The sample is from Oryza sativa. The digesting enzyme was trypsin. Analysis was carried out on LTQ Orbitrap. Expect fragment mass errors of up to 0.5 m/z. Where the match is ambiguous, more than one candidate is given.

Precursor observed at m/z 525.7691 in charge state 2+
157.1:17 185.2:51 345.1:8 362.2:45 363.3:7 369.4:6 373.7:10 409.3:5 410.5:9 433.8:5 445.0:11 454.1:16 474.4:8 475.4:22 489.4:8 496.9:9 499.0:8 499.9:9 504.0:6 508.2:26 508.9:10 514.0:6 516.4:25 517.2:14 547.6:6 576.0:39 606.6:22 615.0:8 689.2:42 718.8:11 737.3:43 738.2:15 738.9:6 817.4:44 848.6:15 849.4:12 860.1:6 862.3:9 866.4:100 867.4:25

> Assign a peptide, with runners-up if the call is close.
AIEMMLQSK
Estimated confidence: very high, 99%

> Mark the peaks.
- 362.2: y3
- 475.4: y4
- 737.3: y6
- 369.4: y6²⁺
- 866.4: y7
- 433.8: y7²⁺
- 185.2: b2
- 445.0: b4
- 576.0: b5
- 689.2: b6
- 817.4: b7
- 157.1: a2
- 363.3: y3 isotope
- 738.2: y6 isotope
- 867.4: y7 isotope

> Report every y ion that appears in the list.
y3, y4, y6 and y7.

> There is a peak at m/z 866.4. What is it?
Identity of m/z 866.4: y7 - the last 7 residues (EMMLQSK), charge 1+.